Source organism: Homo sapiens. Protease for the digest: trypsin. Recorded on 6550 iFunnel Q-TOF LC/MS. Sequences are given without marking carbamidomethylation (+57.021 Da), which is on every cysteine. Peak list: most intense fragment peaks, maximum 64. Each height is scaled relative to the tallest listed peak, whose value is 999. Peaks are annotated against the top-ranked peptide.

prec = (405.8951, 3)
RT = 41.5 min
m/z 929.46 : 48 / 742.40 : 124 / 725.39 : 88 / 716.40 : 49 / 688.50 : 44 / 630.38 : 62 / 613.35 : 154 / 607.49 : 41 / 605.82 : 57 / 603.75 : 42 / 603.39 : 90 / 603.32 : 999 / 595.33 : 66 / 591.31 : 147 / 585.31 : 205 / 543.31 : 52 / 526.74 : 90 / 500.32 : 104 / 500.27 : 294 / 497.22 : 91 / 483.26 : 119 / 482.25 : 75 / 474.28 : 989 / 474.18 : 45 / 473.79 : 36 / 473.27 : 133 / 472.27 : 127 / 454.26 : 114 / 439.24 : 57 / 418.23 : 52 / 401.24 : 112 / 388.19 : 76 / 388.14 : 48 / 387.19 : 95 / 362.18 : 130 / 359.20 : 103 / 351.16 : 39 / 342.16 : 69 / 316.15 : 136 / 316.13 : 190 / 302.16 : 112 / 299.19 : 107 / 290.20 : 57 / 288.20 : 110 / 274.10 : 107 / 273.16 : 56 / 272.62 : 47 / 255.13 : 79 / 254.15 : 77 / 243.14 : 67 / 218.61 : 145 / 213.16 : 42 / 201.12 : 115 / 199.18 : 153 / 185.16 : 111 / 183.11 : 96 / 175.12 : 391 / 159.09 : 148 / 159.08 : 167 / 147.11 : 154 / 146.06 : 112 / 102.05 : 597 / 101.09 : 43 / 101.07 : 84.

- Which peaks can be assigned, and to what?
  y_1: 175.12
y_2: 288.20
y_3: 474.28
y_4: 603.32
y_4(2+): 302.16
y_5: 716.40
b_4: 387.19
b_5: 500.27
b_6: 613.35
b_7: 742.40
y_4-H2O: 585.31
b_3-H2O: 254.15
b_5-H2O: 482.25
b_6-H2O: 595.33
a_5: 472.27
int AS: 159.08
int ASD: 274.10
int EW: 316.13
int SDL: 316.15
Imm-E: 102.05
Imm-W: 159.09

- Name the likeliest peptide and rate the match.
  {"LASDLLEWIR": "98%"}

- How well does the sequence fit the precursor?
  The mass error is -2.0 ppm, as the calculated m/z is 405.8959.

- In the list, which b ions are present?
  b4, b5, b6 and b7.

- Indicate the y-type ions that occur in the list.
  y1, y2, y3, y4 and y5.

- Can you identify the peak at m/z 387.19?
  m/z 387.19 is assigned as b_4, that is, the first 4 residues (LASD), charge 1+.